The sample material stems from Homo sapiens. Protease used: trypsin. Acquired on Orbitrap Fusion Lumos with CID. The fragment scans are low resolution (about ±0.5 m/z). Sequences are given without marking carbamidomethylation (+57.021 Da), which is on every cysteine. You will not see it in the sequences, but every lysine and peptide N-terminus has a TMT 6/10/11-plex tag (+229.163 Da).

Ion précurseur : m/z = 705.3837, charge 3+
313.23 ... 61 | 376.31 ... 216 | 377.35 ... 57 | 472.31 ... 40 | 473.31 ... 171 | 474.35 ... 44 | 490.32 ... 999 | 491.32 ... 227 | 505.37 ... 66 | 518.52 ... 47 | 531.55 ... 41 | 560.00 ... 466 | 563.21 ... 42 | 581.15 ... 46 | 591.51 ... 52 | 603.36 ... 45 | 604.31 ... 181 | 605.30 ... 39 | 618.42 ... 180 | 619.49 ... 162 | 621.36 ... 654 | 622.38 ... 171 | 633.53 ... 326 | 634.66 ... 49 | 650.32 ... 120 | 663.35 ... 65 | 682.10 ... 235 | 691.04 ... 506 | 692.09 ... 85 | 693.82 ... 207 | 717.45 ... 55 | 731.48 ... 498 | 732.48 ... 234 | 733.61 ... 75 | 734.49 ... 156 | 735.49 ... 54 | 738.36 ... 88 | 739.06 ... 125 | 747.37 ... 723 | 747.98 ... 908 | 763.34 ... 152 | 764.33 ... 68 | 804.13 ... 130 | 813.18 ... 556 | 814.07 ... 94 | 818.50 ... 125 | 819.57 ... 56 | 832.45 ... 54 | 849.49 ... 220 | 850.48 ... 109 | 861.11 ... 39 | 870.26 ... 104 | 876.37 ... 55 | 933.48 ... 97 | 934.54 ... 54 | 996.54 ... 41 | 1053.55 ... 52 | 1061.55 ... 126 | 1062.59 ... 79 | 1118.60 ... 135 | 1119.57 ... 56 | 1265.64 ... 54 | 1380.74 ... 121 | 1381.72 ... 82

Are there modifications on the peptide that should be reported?
The answer is no.

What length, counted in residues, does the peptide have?
It contains 15 residues.

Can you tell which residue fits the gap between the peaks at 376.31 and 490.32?
The gap is 114.01, which matches asparagine (N), residue mass 114.04.

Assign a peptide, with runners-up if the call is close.
#1 FGALLSDQGFDLMNK [99%]

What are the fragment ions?
- 376.31: y1
- 490.32: y2
- 621.36: y3
- 734.49: y4
- 849.49: y5
- 996.54: y6
- 1053.55: y7
- 591.51: y8(2+)
- 505.37: b3
- 618.42: b4
- 731.48: b5
- 818.50: b6
- 933.48: b7
- 1061.55: b8
- 531.55: b8(2+)
- 1118.60: b9
- 560.00: b9(2+)
- 1265.64: b10
- 633.53: b10(2+)
- 1380.74: b11
- 691.04: b11(2+)
- 747.37: b12(2+)
- 813.18: b13(2+)
- 870.26: b14(2+)
- 472.31: y2-18
- 473.31: y2-17
- 603.36: y3-18
- 604.31: y3-17
- 717.45: y4-17
- 682.10: b11-18(2+)
- 738.36: b12-18(2+)
- 804.13: b13-18(2+)
- 474.35: y2-17+i
- 491.32: y2+i
- 605.30: y3-17+i
- 622.38: y3+i
- 732.48: b5+i
- 735.49: y4+i
- 819.57: b6+i
- 850.48: y5+i
- 934.54: b7+i
- 1062.59: b8+i
- 1119.57: b9+i
- 1381.72: b11+i

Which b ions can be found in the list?
b3, b4, b5, b6, b7, b8, b9, b10, b11, b12, b13 and b14.